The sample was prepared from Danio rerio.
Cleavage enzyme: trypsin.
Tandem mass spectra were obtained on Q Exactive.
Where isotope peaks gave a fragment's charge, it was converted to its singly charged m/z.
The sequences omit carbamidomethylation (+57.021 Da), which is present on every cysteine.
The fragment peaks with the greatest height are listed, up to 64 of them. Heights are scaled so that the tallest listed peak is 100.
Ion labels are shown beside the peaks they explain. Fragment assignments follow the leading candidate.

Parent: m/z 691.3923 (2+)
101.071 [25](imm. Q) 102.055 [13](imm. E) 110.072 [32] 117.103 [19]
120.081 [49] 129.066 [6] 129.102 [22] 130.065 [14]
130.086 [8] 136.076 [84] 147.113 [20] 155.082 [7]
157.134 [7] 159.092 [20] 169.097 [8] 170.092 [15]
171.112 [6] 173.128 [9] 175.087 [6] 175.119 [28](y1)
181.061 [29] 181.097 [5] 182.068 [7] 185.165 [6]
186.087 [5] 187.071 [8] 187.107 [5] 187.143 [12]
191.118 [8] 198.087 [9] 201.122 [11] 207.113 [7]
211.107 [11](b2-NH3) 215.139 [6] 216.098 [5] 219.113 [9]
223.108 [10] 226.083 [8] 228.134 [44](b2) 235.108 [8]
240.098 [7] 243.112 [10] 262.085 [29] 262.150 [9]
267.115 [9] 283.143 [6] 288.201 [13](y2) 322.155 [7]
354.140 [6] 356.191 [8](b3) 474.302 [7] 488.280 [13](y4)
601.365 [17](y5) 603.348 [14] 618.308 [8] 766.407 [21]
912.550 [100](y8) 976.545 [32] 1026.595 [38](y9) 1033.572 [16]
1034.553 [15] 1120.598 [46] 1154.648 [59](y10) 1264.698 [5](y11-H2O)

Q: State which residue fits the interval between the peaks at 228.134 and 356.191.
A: Spacing 128.057 -> glutamine (Q), residue mass 128.059.

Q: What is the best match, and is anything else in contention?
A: VQQNPTLLAELR (99%)

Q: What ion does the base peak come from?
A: The ion at m/z 912.550 is y8, corresponding to the last 8 residues (PTLLAELR), charge 1+.